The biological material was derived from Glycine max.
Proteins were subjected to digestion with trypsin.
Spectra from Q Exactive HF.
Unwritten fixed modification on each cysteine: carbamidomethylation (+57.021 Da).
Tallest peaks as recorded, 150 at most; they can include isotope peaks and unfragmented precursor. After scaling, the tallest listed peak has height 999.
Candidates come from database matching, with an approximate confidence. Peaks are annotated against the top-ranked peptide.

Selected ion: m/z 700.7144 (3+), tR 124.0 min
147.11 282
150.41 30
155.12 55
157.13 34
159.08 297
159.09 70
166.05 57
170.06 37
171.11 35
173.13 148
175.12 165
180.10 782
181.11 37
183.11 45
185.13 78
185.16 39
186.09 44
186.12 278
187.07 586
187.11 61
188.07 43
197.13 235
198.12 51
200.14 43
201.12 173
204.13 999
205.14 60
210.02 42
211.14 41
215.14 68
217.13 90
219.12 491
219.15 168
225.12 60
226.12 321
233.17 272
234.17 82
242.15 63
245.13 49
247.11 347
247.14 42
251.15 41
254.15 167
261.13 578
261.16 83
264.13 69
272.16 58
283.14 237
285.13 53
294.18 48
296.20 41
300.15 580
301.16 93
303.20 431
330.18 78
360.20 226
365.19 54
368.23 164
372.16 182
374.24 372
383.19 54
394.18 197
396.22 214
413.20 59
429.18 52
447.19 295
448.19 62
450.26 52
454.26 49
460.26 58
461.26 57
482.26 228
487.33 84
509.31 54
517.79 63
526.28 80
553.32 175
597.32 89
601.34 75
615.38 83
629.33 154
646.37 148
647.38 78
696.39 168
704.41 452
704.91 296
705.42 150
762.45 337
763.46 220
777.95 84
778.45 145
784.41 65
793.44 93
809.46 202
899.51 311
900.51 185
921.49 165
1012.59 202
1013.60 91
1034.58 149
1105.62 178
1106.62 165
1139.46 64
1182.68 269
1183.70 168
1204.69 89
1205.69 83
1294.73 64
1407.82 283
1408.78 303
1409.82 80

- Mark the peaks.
  147.11 → y1
159.08 → a2
186.12 → y2-H2O
187.07 → b2
187.11 → y2-NH3
188.07 → b2 iso1
204.13 → y2
205.14 → y2 iso1
272.16 → a3
283.14 → int(PQG)
300.15 → b3
301.16 → b3 iso1
303.20 → y3
360.20 → int(LM[+15.9949]V)
374.24 → y4
383.19 → b4-CH4SO
394.18 → int(M[+15.9949]VF)
396.22 → int(PQGL)
429.18 → b4-H2O
447.19 → b4
448.19 → b4 iso1
450.26 → y8^2
460.26 → int(FQIA)
482.26 → b5-CH4SO
487.33 → y5
526.28 → int(LHFQ)
615.38 → y6
629.33 → b6-CH4SO
646.37 → int(PQGLLH)
647.38 → int(PQGLLH) iso1
704.41 → y13^2
704.91 → y13^2 iso1
705.42 → y13^2 iso2
762.45 → y7
763.46 → y7 iso1
777.95 → y14^2
778.45 → y14^2 iso1
899.51 → y8
900.51 → y8 iso1
1012.59 → y9
1013.60 → y9 iso1
1182.68 → y11
1407.82 → y13

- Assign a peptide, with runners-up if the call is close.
  GELM[+15.9949]VFPQGLLHFQIAVGK
Est. probability: 99%
Other possibilities: none

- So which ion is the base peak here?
  For m/z 204.13, the assignment is y2: the last 2 residues (GK), charge 1+.